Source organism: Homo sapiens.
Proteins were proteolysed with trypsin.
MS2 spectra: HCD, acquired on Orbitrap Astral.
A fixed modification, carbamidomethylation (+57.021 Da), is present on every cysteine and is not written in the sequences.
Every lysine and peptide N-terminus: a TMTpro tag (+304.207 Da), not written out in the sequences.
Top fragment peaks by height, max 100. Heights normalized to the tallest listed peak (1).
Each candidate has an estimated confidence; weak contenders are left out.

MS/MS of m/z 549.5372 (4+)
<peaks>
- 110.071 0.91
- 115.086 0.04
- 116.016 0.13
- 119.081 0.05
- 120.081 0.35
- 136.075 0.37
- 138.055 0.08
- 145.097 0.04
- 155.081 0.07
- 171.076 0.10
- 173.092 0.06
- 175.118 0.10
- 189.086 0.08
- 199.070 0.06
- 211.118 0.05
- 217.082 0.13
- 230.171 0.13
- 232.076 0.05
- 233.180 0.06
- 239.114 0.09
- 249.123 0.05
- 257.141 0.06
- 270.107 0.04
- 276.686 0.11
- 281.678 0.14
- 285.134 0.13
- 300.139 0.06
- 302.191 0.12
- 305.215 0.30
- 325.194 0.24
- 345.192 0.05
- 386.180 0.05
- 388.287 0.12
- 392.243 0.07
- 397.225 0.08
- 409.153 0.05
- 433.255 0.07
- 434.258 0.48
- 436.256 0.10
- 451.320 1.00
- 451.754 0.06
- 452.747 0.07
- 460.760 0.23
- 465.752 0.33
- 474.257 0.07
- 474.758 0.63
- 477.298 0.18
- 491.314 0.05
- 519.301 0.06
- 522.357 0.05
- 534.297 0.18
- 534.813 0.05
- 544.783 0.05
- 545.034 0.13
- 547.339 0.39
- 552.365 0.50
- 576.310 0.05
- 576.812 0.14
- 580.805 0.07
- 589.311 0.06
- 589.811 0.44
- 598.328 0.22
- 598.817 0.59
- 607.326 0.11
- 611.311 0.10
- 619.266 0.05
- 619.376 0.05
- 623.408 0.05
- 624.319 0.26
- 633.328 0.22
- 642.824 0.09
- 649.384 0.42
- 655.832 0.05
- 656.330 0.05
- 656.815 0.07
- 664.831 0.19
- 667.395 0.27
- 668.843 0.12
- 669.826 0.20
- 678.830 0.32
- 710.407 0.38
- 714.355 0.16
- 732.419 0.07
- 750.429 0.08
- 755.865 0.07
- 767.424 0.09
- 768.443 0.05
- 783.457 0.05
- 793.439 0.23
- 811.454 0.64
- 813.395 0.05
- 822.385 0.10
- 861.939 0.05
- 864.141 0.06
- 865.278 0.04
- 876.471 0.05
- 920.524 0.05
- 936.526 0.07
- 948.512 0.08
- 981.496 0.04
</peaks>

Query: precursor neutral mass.
2194.120 Da [(m/z − 1.00728) × 4].

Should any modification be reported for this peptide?
No modification to report.

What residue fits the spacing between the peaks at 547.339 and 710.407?
Gap 163.068: tyrosine (Y), residue mass 163.063.

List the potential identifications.
EIYTHFTCATDTK
Match confidence: 99%
Lower-ranked matches: none in contention

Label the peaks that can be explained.
ion	m/z
y1	451.32
imm H	110.07
b4	811.45
b5^2	474.76
b7^2	598.82
y2	552.37
b1	434.26
b7-H2O^2	589.81
y3-H2O	649.38
b2	547.34
b3	710.41
imm Y	136.08
imm F	120.08
b5-H2O^2	465.75
b8^2	678.83
cleaved tag	305.22
y3	667.40
y8^2	624.32
y3-H2O^2	325.19
b4-H2O	793.44
b8-H2O^2	669.83
b9^2	714.36
precursor-H2O^4	545.03
internal HF	285.13
internal TD	217.08
y2^2	276.69
b11^2	822.39
internal TH	239.11
b5	948.51
y4-H2O	750.43
internal TD-CO	189.09
b10-H2O^2	755.87
internal AT-H2O	155.08
internal HF-CO	257.14
internal TD-H2O	199.07
internal AT	173.09
internal FT	249.12
b11-H2O^2	813.40
internal FTC	409.15
internal THF	386.18
a4	783.46
internal CA	232.08
y4	768.44
internal TH-CO	211.12
y6-H2O	981.50
internal AT-CO	145.10